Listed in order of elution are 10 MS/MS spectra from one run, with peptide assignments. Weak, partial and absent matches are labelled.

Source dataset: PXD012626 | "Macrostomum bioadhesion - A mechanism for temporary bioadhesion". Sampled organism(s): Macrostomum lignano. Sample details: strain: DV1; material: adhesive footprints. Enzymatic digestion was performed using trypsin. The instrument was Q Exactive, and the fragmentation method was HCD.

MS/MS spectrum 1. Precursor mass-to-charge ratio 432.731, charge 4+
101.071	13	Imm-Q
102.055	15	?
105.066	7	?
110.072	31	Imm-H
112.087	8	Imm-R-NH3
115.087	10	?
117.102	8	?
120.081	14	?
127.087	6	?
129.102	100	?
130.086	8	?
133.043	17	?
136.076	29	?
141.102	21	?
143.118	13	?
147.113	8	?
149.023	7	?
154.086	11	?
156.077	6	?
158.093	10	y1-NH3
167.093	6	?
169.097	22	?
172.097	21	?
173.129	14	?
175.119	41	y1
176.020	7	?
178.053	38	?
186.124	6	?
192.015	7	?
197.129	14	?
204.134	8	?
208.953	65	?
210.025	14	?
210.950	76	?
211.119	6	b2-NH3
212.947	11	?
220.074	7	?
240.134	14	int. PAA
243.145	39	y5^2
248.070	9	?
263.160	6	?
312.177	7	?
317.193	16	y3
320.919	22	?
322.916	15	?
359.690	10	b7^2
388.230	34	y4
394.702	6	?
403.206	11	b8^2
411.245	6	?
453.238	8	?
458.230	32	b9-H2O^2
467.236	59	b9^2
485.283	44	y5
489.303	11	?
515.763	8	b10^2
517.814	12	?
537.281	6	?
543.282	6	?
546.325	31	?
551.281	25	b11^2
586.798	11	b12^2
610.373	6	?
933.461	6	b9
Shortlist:
1. ARPAGAH[+57.0215]SQPAAAPAAAR, 0.55
2. [+57.0215]-ARPAGAHSQPAAAPAAAR, 0.10
Neutral mass: 1726.895 Da

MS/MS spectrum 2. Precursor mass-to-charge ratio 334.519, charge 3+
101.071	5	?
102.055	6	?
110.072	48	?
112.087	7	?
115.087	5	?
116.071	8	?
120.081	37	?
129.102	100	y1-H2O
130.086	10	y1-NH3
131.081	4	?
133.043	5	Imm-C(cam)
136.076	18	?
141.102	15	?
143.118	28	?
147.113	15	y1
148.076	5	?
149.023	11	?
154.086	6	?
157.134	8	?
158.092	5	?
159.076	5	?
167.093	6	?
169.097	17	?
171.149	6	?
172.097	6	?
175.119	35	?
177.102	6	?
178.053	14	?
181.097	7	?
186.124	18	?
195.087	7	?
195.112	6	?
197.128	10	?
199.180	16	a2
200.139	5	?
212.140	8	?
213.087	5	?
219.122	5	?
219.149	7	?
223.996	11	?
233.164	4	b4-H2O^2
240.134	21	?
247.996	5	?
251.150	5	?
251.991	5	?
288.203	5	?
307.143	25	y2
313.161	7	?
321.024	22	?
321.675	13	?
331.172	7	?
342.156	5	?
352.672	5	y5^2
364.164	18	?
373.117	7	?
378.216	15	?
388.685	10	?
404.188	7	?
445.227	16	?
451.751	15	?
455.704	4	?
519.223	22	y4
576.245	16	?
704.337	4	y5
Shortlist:
1. ILAK[+57.0215]PDC[+57.0215]K, 0.20
2. ILAKPD[+57.0215]C[+57.0215]K, 0.10
3. [+57.0215]-ILAKPDC[+57.0215]K, 0.05
Neutral mass: 1000.535 Da

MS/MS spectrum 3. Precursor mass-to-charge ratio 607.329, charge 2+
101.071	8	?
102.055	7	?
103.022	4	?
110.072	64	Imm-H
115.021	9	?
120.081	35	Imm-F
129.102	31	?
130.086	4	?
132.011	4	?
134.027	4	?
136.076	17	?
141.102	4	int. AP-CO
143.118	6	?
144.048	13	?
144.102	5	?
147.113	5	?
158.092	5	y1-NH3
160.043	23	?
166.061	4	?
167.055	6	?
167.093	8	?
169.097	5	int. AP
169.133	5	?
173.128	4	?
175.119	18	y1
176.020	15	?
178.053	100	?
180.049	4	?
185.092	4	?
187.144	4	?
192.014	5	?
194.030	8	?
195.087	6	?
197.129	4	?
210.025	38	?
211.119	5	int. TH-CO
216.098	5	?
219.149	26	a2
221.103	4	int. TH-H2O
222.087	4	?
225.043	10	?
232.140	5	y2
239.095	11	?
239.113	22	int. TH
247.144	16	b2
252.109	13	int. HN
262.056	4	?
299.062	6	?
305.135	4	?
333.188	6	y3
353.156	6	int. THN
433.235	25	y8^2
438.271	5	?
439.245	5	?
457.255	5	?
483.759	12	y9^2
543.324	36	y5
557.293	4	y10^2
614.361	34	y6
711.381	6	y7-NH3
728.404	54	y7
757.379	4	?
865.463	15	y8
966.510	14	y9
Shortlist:
1. VFTHNAPLTGR with an M+1 precursor, 0.99
Mods: none
Calculated mass: 1211.6411 Da
Backbone bonds with an ion: 9 of 10
Neutral mass: 1212.643 Da (M+1 peak)

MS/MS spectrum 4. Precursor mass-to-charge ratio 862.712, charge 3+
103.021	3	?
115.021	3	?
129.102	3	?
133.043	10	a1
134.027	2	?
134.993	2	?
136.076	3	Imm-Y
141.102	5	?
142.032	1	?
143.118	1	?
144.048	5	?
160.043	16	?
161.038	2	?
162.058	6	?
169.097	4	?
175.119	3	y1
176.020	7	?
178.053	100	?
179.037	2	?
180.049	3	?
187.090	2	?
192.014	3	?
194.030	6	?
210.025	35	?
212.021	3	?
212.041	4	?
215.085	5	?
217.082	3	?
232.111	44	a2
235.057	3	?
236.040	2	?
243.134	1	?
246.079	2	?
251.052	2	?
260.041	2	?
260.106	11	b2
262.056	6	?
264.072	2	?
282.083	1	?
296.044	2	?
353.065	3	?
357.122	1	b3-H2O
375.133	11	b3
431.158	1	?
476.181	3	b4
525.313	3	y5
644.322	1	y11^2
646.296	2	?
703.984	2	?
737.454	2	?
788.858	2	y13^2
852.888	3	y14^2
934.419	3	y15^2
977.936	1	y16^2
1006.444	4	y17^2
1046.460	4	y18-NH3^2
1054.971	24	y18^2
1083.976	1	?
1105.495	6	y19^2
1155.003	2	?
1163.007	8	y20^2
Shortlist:
1. C[+57.0215]VDTPGSYQC[+57.0215]EC[+57.0215]NQGFRPVGPR with an M+2 precursor, 0.99
Mods: carbamidomethylation on C1, carbamidomethylation on C10 and carbamidomethylation on C12
Calculated mass: 2583.1053 Da
Backbone bonds with an ion: 11 of 21
Neutral mass: 2585.114 Da (M+2 peak)

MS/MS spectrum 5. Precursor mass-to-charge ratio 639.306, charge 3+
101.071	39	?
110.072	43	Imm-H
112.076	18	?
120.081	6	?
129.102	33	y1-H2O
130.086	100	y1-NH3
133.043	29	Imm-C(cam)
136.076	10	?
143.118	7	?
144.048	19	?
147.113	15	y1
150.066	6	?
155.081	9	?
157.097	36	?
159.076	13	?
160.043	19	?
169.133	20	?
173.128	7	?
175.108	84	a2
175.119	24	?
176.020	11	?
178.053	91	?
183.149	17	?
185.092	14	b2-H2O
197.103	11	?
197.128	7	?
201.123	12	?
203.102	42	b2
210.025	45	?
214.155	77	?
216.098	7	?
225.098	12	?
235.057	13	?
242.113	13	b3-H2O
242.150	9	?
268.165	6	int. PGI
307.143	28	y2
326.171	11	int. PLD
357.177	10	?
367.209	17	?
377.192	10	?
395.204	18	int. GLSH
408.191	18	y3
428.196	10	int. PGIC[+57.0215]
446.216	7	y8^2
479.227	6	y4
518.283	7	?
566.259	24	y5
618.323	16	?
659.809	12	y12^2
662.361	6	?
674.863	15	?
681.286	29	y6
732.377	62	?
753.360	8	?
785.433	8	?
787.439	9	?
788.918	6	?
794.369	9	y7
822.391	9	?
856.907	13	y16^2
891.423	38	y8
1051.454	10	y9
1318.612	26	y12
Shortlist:
1. TTGLSHPGIC[+57.0215]PLDSATC[+57.0215]K with an M+1 precursor, 0.99
Mods: carbamidomethylation on C10 and carbamidomethylation on C17
Calculated mass: 1913.8975 Da
Backbone bonds with an ion: 11 of 17
Neutral mass: 1914.896 Da (M+1 peak)

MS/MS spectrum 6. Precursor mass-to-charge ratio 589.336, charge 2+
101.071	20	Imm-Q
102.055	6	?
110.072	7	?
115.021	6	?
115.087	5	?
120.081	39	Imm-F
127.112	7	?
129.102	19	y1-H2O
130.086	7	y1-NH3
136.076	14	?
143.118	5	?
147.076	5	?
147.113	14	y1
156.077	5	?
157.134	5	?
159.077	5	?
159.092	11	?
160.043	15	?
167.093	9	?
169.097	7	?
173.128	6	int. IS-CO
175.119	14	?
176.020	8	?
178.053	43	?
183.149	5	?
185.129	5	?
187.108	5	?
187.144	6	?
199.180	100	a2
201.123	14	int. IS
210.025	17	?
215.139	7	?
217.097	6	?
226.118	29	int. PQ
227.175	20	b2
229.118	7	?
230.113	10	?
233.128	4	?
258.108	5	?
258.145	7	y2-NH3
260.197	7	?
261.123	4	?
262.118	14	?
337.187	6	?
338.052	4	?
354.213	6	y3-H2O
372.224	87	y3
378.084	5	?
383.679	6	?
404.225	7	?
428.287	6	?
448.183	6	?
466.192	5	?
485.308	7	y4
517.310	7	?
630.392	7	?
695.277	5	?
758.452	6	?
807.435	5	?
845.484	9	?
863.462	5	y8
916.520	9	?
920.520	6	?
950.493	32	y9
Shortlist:
1. IISGSSFLPQK with an M+1 precursor, 0.99
Mods: none
Calculated mass: 1175.6550 Da
Backbone bonds with an ion: 5 of 10
Neutral mass: 1176.657 Da (M+1 peak)

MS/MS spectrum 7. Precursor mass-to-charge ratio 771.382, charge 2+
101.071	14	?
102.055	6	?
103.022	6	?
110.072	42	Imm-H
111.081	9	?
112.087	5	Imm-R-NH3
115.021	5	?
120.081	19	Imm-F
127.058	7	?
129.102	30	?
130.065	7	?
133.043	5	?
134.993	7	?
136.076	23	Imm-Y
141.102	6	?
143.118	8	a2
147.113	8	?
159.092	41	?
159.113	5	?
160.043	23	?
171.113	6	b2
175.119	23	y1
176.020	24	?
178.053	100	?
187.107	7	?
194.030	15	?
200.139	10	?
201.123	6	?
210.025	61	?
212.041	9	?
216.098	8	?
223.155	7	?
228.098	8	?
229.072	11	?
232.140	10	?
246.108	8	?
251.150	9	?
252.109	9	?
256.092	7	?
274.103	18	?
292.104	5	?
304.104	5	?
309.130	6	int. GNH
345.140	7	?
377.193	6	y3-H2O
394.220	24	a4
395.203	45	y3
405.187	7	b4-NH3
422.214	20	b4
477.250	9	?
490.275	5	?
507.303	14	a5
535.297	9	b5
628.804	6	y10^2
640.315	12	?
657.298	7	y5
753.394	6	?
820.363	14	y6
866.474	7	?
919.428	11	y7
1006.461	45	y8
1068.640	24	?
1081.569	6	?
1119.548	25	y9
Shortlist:
1. IGNHLSVYFDGYR with an M+1 precursor, 0.99
Mods: none
Calculated mass: 1539.7470 Da
Backbone bonds with an ion: 9 of 12
Neutral mass: 1540.749 Da (M+1 peak)

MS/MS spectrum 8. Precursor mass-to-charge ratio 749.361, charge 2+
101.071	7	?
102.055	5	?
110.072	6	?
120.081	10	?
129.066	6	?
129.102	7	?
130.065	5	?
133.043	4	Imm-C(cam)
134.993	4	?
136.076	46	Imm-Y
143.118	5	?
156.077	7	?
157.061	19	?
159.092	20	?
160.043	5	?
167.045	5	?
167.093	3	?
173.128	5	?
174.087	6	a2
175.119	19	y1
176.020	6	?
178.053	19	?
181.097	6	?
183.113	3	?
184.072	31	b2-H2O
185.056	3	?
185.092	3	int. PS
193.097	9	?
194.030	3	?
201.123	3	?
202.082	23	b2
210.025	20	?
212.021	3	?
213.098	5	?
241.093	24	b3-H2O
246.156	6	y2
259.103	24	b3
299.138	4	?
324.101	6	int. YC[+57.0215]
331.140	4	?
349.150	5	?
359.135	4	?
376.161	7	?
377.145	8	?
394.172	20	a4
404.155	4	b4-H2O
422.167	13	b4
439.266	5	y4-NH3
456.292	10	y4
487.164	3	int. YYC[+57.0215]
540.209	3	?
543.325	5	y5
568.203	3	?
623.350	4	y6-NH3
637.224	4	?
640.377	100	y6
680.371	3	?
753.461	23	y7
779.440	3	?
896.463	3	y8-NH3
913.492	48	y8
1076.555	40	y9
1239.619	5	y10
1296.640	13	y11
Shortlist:
1. [+57.0215]-GSGYYC[+57.0215]LPSPLAR, 0.60
Neutral mass: 1496.707 Da

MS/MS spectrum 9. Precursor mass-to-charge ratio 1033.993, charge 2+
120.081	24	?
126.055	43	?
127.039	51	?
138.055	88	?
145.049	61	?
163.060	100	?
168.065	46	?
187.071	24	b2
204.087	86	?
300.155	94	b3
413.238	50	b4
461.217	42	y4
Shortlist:
1. EGLLIVDIYQDWC[+57.0215]GPC[+57.0215]K with an M+1 precursor, 0.45
Neutral mass: 2065.971 Da (M+1 peak)

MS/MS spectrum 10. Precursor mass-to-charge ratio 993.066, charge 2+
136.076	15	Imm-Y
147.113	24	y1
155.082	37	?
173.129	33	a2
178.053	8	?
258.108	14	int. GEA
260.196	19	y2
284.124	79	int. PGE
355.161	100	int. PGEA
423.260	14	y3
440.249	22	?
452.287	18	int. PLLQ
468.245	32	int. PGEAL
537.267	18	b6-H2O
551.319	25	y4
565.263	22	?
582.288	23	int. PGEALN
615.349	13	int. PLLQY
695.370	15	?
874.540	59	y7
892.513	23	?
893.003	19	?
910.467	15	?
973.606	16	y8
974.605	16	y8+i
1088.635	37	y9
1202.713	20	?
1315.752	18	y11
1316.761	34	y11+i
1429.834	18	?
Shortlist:
1. SLPGEALNIDVPLLQYIK with an M+2 precursor, 0.90
Mods: none
Calculated mass: 1982.1088 Da
Backbone bonds with an ion: 8 of 17
Neutral mass: 1984.117 Da (M+2 peak)